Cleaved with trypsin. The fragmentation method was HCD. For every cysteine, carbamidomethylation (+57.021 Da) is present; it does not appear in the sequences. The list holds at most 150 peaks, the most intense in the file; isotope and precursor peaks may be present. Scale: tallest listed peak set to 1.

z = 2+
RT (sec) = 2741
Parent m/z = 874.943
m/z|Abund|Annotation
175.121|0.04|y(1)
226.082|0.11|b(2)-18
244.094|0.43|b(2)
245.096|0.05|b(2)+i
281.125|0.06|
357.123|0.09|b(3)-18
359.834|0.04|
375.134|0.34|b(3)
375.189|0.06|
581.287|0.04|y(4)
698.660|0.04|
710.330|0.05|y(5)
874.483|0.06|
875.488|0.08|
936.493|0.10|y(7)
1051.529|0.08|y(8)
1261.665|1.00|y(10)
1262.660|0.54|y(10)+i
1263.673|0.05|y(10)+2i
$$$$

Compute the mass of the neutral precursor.
Subtract 1.00728 from the m/z and multiply the result by 2: 1747.871 Da.

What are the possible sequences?
ENMIPIDLLEFCVR
Probability: 99%
Other possibilities: none

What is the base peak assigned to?
Peak m/z 1261.665 -> y(10): the last 10 residues (PIDLLEFCVR), charge 1+.

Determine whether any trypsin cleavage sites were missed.
No, none.

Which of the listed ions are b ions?
b2 and b3.